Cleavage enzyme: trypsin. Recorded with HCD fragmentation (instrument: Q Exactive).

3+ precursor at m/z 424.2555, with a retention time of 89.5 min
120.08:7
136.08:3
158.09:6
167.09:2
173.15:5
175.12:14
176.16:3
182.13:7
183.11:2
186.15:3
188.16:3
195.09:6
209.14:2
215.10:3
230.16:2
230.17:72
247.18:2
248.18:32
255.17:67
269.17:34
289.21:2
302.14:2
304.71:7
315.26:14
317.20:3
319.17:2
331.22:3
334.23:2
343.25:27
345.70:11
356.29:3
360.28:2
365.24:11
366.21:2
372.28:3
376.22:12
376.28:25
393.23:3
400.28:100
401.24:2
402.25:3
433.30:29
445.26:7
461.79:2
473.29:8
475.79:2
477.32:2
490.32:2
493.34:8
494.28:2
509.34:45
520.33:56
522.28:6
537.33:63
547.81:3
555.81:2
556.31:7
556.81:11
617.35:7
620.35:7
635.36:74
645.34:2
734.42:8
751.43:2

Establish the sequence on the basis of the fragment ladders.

Precursor: m/z 424.2555; charge: 3+; neutral mass: 1269.745 Da.

The y ions, taken from the C-terminus, build up from water plus a proton (19.018):
y1 376.28: +357.26 = K(+229.16)
y2 433.30: +57.02 = G
y3 520.33: +87.03 = S
y4 635.36: +115.03 = D
y5 734.42: +99.06 = V
What remains between the final y ion and the whole peptide (MH+)? 536.33 = a stretch that the mass alone does not identify

Here is the b series, read from the N-terminus and starting from a proton (1.007):
b1 343.25: +342.24 = L/I with the terminal +229.16
b2 400.28: +57.03 = G
b3 537.33: +137.05 = H
b5 751.43: +214.10 = a mass that would fit D + V
Last b ion to whole peptide (MH+, less water): 501.31 = a stretch that the mass alone does not identify

The matched sequence, (+229.16)-IGHVDSGK(+229.16), has a theoretical mass of 1269.745 Da. These steps cannot tell L from I.

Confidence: confident, 99%
Labelled peaks:
internal-GH-CO	167.09
internal-GH	195.09
internal-VD	215.10
tag ion	230.17
b3++	269.17
a1	315.26
b1	343.25
a2	372.28
b5++	376.22
y1	376.28
b2	400.28
y2	433.30
a3	509.34
y3	520.33
b3	537.33
y4-H2O	617.35
y4	635.36
y5	734.42
b5	751.43